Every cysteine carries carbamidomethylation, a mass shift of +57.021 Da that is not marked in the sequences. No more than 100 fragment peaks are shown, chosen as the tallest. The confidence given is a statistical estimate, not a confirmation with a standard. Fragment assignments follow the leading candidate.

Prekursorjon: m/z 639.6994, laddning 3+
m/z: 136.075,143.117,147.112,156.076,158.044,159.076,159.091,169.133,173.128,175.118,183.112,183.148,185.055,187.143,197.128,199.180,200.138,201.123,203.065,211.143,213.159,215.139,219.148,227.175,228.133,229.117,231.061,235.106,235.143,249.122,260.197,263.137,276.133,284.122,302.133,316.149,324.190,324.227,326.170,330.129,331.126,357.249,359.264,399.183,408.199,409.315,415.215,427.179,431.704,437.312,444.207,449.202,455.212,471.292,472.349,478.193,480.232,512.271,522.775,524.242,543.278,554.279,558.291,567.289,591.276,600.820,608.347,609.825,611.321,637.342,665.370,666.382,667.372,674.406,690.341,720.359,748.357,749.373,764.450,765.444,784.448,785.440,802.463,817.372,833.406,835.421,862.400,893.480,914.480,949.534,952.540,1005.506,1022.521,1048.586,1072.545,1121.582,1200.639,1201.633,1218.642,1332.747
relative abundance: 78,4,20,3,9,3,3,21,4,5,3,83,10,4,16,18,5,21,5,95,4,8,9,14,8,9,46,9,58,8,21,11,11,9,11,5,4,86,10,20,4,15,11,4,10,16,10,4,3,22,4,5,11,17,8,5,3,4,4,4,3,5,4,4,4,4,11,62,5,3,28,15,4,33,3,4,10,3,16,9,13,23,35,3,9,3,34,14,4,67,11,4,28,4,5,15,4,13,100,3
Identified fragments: {"y1+ +K": 147.112, "y2+ +L": 260.197, "y3+ +P": 357.249, "y4+ +N": 471.292, "y5+ +H": 608.347, "y6+ +G": 665.370, "y8+ +EV": 893.480, "y9+ +E": 1022.521, "y10+ +V": 1121.582, "y11+ +P": 1218.642, "y11++": 609.825, "b2+ +YV": 263.137, "y9-NH3+": 1005.506, "y11-H2O+": 1200.639, "y11-H2O++": 600.820, "a2+": 235.143, "int. PIL": 324.227, "int. PVE": 326.170, "int. VGHN": 408.199, "int. PILI": 437.312, "int. PVEE": 455.212, "int. PVEEV": 554.279, "immonium Y": 136.075}
Best hit: YVPILIPVEEVGHNPLK
Confidence in the match: 0.99
Mods: none
Formula: C91H145N21O24
Calculated mass: 1916.0771 Da
Precursor error: -0.4 ppm
Cleavages seen: 11 of 16
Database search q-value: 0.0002
Measured neutral mass: 1916.076 Da

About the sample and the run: Source organism: Mytilus edulis. Sample details: material: digestive gland mitochondria; extract: phosphoprotein enrichment; treatment: hypoxia-reoxygenation (10 min anoxia, 15 min reoxygenation). Proteins were cut into peptides with trypsin. Recorded on Q Exactive.